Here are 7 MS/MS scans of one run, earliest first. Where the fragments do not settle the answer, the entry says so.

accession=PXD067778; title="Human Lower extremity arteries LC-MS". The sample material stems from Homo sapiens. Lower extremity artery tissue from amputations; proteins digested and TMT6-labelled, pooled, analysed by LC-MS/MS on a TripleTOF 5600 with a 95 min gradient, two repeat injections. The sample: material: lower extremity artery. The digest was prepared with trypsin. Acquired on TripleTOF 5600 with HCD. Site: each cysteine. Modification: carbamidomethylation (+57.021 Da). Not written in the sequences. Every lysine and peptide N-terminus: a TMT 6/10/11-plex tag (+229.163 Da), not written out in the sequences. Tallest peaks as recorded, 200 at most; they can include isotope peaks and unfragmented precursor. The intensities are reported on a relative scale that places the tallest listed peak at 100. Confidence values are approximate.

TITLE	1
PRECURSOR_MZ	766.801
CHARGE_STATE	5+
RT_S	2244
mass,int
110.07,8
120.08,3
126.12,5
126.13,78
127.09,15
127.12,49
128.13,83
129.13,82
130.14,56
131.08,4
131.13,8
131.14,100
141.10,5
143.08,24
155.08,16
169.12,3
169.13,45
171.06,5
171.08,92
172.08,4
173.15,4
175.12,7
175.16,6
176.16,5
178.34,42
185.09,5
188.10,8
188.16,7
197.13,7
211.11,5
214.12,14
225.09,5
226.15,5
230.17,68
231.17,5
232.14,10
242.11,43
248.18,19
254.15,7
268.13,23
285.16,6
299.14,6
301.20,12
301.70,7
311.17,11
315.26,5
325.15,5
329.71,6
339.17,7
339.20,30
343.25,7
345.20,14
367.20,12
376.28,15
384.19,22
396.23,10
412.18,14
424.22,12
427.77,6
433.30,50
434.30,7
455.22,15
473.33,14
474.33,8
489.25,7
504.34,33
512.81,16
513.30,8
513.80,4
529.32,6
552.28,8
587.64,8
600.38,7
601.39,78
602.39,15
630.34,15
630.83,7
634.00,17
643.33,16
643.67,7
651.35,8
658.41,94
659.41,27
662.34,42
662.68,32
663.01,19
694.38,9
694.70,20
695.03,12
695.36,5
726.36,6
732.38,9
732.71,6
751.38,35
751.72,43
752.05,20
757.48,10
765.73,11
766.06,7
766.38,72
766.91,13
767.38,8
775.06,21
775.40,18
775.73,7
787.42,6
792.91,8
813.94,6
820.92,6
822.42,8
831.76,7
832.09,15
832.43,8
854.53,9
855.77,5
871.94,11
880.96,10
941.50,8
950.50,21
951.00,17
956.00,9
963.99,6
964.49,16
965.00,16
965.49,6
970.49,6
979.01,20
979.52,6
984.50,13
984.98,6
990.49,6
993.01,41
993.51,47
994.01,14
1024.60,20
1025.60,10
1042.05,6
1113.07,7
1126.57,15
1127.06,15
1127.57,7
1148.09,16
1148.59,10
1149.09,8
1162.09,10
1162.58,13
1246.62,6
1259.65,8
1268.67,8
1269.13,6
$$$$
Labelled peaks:
- 376.28: y1 +K
- 433.30: y2 +G
- 504.34: y3 +A
- 601.39: y4 +P
- 301.20: y4^2
- 658.41: y5 +G
- 329.71: y5^2
- 757.48: y6 +V
- 854.53: y7 +P
- 427.77: y7^2
- 345.20: b1 +D
- 489.25: b3 +GS
- 643.33: b5 +PG
- 871.94: b14^2
- 963.99: b16^2 +SP
- 242.11: internal-GSP
- 254.15: internal-GPV
- 299.14: internal-GSPG
- 311.17: internal-GPVG
- 110.07: imm H
- 230.17: tag ion
- 126.12: tag reporter
- 126.13: tag reporter
- 127.12: tag reporter
- 128.13: tag reporter
- 129.13: tag reporter
- 130.14: tag reporter
- 131.14: tag reporter
- 231.17: tag ion 13C
- 301.70: y4^2 13C
- 434.30: y2 13C
- 602.39: y4 13C
- 659.41: y5 13C
Top candidate: DGSPGGKGDRGENGSPGAPGAPGHPGPPGPVGPAGK (very likely, 90%)

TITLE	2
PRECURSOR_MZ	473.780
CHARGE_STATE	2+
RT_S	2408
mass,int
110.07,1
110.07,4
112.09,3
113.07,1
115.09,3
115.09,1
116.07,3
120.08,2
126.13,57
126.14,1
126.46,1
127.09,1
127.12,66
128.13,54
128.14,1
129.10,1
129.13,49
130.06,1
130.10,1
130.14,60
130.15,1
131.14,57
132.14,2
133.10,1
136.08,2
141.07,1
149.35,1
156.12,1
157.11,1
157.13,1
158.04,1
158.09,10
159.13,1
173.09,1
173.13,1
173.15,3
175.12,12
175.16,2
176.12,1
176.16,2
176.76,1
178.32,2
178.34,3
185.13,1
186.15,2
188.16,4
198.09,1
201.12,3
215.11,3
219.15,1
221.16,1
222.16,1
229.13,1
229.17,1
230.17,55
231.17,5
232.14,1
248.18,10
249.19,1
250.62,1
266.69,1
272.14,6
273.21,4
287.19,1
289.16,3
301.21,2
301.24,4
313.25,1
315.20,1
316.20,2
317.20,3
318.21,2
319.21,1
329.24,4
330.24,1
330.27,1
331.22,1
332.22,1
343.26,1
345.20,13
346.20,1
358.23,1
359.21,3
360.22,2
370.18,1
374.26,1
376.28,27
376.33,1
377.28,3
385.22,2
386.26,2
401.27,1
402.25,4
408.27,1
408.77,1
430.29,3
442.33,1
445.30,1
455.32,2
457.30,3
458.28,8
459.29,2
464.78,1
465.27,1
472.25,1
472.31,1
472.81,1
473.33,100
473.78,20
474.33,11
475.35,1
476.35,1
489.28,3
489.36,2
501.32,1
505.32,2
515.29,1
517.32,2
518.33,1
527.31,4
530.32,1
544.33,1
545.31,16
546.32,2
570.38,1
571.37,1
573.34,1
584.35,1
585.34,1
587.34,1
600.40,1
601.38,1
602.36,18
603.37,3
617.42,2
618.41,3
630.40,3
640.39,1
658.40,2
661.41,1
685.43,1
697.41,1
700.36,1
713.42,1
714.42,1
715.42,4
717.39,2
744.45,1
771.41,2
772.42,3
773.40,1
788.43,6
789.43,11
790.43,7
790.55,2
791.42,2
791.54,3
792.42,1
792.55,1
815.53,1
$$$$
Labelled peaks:
- 175.12: y1 +R
- 232.14: y2 +G
- 289.16: y3 +G
- 489.28: y5 +SI
- 602.36: y6 +I
- 345.20: b1 +D
- 458.28: b2 +I
- 545.31: b3 +S
- 658.40: b4 +I
- 715.42: b5 +G
- 157.11: y1-18
- 158.09: y1-17
- 215.11: y2-17
- 272.14: y3-17
- 385.22: y4-17
- 584.35: y6-18
- 585.34: y6-17
- 527.31: b3-18
- 640.39: b4-18
- 697.41: b5-18
- 317.20: a1
- 430.29: a2
- 517.32: a3
- 630.40: a4
- 464.78: parent-18^2
- 473.78: parent^2
- 112.09: imm R-17
- 230.17: tag ion
- 126.13: tag reporter
- 127.12: tag reporter
- 128.13: tag reporter
- 129.13: tag reporter
- 130.14: tag reporter
- 131.14: tag reporter
- 132.14: tag reporter 13C
- 176.12: y1 13C
- 231.17: tag ion 13C
- 346.20: b1 13C
- 459.29: b2 13C
- 465.27: parent-18^2 13C
- 546.32: b3 13C
- 603.37: y6 13C
Top candidate: DISIGGR (near certain, 99%)

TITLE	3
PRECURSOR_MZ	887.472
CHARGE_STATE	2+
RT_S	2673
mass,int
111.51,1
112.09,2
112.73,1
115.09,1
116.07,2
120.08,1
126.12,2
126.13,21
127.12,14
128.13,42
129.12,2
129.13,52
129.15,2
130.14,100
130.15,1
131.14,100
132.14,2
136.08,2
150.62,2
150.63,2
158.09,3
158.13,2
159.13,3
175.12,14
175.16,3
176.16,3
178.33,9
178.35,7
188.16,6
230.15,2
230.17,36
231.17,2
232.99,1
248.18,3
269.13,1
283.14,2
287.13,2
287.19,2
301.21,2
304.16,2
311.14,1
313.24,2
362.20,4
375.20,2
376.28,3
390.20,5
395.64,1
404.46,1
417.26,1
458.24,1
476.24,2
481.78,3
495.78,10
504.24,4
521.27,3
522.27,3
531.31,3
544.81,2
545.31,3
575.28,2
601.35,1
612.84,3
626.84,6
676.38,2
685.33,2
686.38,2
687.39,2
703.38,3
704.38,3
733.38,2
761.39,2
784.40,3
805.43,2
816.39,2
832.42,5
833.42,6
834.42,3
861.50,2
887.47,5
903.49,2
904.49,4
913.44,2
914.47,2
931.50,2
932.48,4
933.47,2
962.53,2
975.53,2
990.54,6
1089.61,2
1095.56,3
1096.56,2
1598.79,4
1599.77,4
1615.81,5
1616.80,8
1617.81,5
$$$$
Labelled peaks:
- 175.12: y1 +R
- 304.16: y2 +E
- 375.20: y3 +A
- 522.27: y4 +F
- 685.33: y5 +Y
- 784.40: y6 +V
- 913.44: y7 +E
- 390.20: b1 +C
- 504.24: b2 +N
- 861.50: b3 +K
- 990.54: b4 +E
- 1089.61: b5 +V
- 545.31: b5^2
- 626.84: b6^2 +Y
- 158.09: y1-17
- 287.13: y2-17
- 362.20: a1
- 476.24: a2
- 887.47: parent^2
- 601.35: internal-NKE
- 112.09: imm R-17
- 120.08: imm F
- 136.08: imm Y
- 230.17: tag ion
- 126.12: tag reporter
- 126.13: tag reporter
- 127.12: tag reporter
- 128.13: tag reporter
- 129.13: tag reporter
- 130.14: tag reporter
- 131.14: tag reporter
- 132.14: tag reporter 13C
- 231.17: tag ion 13C
Top candidate: CNKEVYFAER (near certain, 99%)

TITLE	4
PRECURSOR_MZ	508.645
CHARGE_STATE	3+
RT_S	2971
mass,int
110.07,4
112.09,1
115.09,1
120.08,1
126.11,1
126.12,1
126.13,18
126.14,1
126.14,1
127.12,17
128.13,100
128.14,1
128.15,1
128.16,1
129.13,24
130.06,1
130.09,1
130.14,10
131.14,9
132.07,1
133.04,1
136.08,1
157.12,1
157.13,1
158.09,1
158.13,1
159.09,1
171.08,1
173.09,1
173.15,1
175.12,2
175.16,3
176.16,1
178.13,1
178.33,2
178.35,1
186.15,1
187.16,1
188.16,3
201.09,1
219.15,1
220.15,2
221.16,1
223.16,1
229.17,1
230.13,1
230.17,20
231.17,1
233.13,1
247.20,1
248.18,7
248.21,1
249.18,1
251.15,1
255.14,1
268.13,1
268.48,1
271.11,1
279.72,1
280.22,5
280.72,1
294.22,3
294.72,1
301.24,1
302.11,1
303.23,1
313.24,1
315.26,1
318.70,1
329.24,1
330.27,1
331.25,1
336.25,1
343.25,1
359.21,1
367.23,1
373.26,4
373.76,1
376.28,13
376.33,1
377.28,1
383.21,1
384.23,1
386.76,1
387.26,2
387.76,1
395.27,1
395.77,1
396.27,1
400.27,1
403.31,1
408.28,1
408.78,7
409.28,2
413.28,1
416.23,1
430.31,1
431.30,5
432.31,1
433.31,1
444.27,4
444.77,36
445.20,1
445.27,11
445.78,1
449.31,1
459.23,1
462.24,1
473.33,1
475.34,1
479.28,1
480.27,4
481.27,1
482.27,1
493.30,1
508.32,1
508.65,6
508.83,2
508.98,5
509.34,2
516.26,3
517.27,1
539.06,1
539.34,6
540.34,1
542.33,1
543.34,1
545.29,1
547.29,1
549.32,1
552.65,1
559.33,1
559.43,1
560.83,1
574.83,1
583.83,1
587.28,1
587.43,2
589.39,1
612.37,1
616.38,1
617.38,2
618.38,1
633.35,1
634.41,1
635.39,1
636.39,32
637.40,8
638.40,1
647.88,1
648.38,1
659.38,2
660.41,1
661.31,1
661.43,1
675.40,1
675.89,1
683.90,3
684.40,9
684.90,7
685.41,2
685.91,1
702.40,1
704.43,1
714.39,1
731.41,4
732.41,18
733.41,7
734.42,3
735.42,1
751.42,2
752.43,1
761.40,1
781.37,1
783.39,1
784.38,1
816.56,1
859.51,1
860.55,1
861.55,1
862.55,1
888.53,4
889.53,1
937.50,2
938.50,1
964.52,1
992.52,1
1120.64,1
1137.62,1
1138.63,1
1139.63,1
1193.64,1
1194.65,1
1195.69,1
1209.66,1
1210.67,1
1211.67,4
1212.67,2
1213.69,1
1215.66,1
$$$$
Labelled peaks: none
Top candidate: unidentified

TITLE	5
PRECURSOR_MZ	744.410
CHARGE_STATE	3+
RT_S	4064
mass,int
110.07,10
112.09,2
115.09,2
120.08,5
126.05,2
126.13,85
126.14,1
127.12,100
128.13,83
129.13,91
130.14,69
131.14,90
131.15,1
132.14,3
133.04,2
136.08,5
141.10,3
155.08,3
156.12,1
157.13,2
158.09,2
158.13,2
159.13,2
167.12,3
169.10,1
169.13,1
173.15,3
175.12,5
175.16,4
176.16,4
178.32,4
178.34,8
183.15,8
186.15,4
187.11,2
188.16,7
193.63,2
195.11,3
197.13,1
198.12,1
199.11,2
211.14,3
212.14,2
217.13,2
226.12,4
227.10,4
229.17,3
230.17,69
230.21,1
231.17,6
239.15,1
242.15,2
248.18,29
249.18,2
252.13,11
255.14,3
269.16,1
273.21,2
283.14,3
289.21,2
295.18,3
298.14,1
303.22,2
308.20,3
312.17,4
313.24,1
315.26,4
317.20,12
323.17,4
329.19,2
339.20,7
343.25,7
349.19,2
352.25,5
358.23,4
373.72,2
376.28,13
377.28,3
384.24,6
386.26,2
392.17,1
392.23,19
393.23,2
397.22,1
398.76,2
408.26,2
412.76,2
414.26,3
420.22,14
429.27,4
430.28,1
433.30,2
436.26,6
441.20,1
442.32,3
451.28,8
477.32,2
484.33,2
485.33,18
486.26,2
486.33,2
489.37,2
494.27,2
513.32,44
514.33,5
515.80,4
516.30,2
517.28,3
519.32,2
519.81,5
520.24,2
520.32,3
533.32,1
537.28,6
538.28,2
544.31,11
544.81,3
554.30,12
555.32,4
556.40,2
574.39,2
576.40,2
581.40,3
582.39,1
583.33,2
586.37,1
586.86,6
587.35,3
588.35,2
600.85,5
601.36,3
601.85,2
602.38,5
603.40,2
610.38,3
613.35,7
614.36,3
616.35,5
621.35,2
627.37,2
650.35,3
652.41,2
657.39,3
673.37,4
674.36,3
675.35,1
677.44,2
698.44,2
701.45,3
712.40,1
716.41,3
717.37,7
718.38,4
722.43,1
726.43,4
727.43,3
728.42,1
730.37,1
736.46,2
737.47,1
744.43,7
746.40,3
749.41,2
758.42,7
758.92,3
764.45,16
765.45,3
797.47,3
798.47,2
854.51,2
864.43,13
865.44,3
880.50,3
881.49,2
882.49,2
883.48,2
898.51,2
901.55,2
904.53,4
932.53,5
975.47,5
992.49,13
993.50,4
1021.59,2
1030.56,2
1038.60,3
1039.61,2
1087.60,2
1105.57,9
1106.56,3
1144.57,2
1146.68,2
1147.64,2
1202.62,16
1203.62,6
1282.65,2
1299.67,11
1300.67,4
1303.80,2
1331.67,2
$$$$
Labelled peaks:
- 175.12: y1 +R
- 329.19: y3 +GP
- 554.30: y5 +PQ
- 717.37: y6 +Y
- 864.43: y7 +F
- 992.49: y8 +Q
- 1105.57: y9 +L
- 1202.62: y10 +P
- 1299.67: y11 +P
- 650.35: y11^2
- 317.20: b1 +S
- 414.26: b2 +P
- 513.32: b3 +V
- 610.38: b4 +P
- 764.45: b6 +PG
- 932.53: b8 +PA
- 158.09: y1-17
- 255.14: y2-17
- 312.17: y3-17
- 537.28: y5-17
- 975.47: y8-17
- 1282.65: y11-17
- 289.21: a1
- 386.26: a2
- 485.33: a3
- 226.12: internal-GPA
- 252.13: internal-PPG
- 283.14: internal-PQG
- 308.20: internal-PPL
- 323.17: internal-PGPA
- 339.20: internal-PLQ
- 349.19: internal-PPGP
- 420.22: internal-PPGPA
- 436.26: internal-PPLQ
- 112.09: imm R-17
- 120.08: imm F
- 136.08: imm Y
- 230.17: tag ion
- 126.13: tag reporter
- 126.14: tag reporter
- 127.12: tag reporter
- 128.13: tag reporter
- 129.13: tag reporter
- 130.14: tag reporter
- 131.14: tag reporter
- 131.15: tag reporter
- 132.14: tag reporter 13C
- 231.17: tag ion 13C
- 486.33: a3 13C
- 514.33: b3 13C
- 538.28: y5-17 13C
- 765.45: b6 13C
- 865.44: y7 13C
- 993.50: y8 13C
- 1203.62: y10 13C
- 1300.67: y11 13C
Top candidate: SPVPPGPAPPLQFYPQGPR (near certain, 99%)

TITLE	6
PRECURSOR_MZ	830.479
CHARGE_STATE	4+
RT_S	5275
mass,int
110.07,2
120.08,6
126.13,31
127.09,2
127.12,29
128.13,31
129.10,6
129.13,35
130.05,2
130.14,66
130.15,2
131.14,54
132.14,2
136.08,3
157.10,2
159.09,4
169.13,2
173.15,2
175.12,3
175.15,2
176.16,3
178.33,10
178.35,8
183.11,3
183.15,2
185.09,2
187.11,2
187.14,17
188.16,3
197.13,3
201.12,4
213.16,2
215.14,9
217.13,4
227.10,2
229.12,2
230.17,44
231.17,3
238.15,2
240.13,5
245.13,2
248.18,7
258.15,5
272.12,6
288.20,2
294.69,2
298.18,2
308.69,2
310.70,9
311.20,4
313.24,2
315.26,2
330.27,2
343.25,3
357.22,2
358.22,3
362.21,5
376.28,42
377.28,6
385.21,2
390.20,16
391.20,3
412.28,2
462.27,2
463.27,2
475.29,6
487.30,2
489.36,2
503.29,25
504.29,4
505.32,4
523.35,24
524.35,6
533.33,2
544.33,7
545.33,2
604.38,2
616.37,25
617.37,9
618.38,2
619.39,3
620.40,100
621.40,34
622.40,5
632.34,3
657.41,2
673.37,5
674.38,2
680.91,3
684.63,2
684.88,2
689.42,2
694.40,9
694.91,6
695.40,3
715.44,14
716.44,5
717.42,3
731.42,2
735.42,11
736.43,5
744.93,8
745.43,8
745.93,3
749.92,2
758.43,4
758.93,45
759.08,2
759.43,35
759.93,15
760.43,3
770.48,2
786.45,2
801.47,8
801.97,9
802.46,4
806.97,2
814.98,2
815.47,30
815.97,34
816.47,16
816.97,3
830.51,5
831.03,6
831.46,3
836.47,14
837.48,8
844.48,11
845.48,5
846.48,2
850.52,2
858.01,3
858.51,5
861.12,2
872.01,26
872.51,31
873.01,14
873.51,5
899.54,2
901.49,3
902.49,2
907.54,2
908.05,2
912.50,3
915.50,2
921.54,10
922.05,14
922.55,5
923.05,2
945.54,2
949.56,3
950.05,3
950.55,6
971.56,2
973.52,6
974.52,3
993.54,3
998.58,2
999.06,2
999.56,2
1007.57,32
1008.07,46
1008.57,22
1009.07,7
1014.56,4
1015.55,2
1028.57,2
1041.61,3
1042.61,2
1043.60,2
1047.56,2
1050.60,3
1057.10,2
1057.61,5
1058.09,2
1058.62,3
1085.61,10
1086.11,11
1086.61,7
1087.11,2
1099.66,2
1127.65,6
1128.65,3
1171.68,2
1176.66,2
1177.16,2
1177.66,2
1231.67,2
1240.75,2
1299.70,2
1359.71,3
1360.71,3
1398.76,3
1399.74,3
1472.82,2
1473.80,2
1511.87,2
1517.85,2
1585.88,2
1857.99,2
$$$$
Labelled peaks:
- 376.28: y1 +K
- 523.35: y2 +F
- 620.40: y3 +P
- 310.70: y3^2
- 735.42: y4 +D
- 836.47: y5 +T
- 949.56: y6 +I
- 1050.60: y7 +T
- 390.20: b1 +C
- 503.29: b2 +I
- 616.37: b3 +I
- 715.44: b4 +V
- 844.48: b5 +E
- 973.52: b6 +E
- 694.40: b8^2 +GK
- 758.93: b9^2 +E
- 815.47: b10^2 +I
- 872.01: b11^2 +L
- 921.54: b12^2 +V
- 1007.57: b14^2 +GD
- 1057.10: b15^2 +V
- 1085.61: b16^2 +G
- 717.42: y4-18
- 749.92: b9-18^2
- 999.06: b14-17^2
- 1176.66: b18-18^2
- 362.21: a1
- 129.10: internal-VG-28
- 157.10: internal-VG
- 183.11: internal-VT-18
- 187.14: internal-TI-28
- 197.13: internal-TI-18
- 201.12: internal-VT
- 213.16: internal-IV
- 215.14: internal-TI
- 217.13: internal-PF-28
- 229.12: internal-VE
- 240.13: internal-GVT-18
- 245.13: internal-PF
- 258.15: internal-GVT
- 272.12: internal-VGD
- 357.22: internal-VGVT
- 487.30: internal-KE
- 544.33: internal-EGK
- 657.41: internal-GKEI
- 673.37: internal-EEGK
- 120.08: imm F
- 230.17: tag ion
- 126.13: tag reporter
- 127.12: tag reporter
- 128.13: tag reporter
- 129.13: tag reporter
- 130.14: tag reporter
- 131.14: tag reporter
- 132.14: tag reporter 13C
- 231.17: tag ion 13C
- 311.20: y3^2 13C
- 377.28: y1 13C
- 391.20: b1 13C
- 504.29: b2 13C
- 524.35: y2 13C
- 545.33: internal-EGK 13C
- 617.37: b3 13C
- 618.38: b3 13C2
- 621.40: y3 13C
- 622.40: y3 13C2
- 674.38: internal-EEGK 13C
- 694.91: b8^2 13C
- 695.40: b8^2 13C2
- 716.44: b4 13C
- 736.43: y4 13C
- 759.43: b9^2 13C
- 759.93: b9^2 13C2
- 760.43: b9^2 13C3
- 815.97: b10^2 13C
- 816.47: b10^2 13C2
- 816.97: b10^2 13C3
- 837.48: y5 13C
- 845.48: b5 13C
- 846.48: b5 13C2
- 872.51: b11^2 13C
- 873.01: b11^2 13C2
- 873.51: b11^2 13C3
- 922.05: b12^2 13C
- 922.55: b12^2 13C2
- 923.05: b12^2 13C3
- 974.52: b6 13C
- 999.56: b14-17^2 13C
- 1008.07: b14^2 13C
- 1008.57: b14^2 13C2
- 1009.07: b14^2 13C3
- 1057.61: b15^2 13C
- 1086.11: b16^2 13C
- 1086.61: b16^2 13C2
- 1087.11: b16^2 13C3
- 1177.16: b18-18^2 13C
- 1177.66: b18-18^2 13C2
Top candidate: CIIVEEGKEILVGDVGVTITDPFK (near certain, 99%)

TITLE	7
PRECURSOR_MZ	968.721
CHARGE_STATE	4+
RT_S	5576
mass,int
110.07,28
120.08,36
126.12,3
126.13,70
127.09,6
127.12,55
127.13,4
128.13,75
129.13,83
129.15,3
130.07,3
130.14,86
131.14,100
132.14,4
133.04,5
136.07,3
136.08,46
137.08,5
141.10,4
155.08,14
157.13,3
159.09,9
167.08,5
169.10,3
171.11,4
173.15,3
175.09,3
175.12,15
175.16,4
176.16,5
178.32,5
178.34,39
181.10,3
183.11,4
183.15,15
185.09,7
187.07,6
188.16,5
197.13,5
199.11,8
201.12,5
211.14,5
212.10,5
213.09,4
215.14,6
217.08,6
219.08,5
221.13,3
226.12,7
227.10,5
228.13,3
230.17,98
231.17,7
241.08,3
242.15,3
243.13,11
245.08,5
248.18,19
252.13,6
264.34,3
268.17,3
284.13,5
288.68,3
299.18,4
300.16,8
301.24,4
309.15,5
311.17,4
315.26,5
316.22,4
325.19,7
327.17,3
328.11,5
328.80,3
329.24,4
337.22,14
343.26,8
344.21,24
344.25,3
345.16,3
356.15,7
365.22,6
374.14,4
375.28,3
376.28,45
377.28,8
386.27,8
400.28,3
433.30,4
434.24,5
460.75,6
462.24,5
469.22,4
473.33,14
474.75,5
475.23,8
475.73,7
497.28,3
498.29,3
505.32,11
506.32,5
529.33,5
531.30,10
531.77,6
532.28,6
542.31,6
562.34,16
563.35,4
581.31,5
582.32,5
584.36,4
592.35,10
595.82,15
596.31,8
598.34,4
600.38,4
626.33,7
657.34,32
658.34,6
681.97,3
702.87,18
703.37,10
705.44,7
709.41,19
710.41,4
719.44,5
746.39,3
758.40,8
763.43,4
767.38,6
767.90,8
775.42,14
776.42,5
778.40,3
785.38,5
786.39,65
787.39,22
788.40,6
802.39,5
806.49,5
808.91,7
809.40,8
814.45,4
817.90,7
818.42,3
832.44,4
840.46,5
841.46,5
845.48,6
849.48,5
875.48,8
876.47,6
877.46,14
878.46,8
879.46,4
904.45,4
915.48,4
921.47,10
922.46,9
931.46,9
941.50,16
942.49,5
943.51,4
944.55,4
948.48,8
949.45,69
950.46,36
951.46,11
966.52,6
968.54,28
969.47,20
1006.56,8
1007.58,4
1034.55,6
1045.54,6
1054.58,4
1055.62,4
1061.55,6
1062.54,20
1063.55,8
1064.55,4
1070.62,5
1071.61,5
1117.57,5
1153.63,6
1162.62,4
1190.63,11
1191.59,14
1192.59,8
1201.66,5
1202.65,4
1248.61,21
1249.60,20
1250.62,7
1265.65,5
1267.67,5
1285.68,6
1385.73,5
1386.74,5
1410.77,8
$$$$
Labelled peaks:
- 376.28: y1 +K
- 505.32: y2 +E
- 562.34: y3 +G
- 709.41: y4 +F
- 840.46: y5 +M
- 941.50: y6 +T
- 1054.58: y7 +L
- 1201.66: y8 +F
- 344.21: b1 +N
- 542.31: b3 +PT
- 657.34: b4 +D
- 786.39: b5 +E
- 949.45: b6 +Y
- 1062.54: b7 +L
- 1191.59: b8 +E
- 1248.61: b9 +G
- 316.22: a1
- 226.12: internal-APG
- 268.17: internal-GPI
- 300.16: internal-LEG
- 325.19: internal-PIN
- 365.22: internal-PGPI
- 626.33: internal-PGPINF
- 120.08: imm F
- 136.08: imm Y
- 230.17: tag ion
- 126.12: tag reporter
- 126.13: tag reporter
- 127.12: tag reporter
- 127.13: tag reporter
- 128.13: tag reporter
- 129.13: tag reporter
- 130.14: tag reporter
- 131.14: tag reporter
- 132.14: tag reporter 13C
- 137.08: imm Y 13C
- 231.17: tag ion 13C
- 377.28: y1 13C
- 563.35: y3 13C
- 658.34: b4 13C
- 710.41: y4 13C
- 787.39: b5 13C
- 788.40: b5 13C2
- 841.46: y5 13C
- 950.46: b6 13C
- 951.46: b6 13C2
- 1063.55: b7 13C
- 1064.55: b7 13C2
- 1192.59: b8 13C
- 1249.60: b9 13C
- 1250.62: b9 13C2
Top candidate: NPTDEYLEGMMSEAPGPINFTM(+15.99)FLTMFGEK (long shot, 35%); alternatively NPTDEYLEGMM(+15.99)SEAPGPINFTMFLTMFGEK (long shot, 30%); alternatively NPTDEYLEGM(+15.99)MSEAPGPINFTMFLTMFGEK (long shot, 20%)
These differ only in where the modification sits.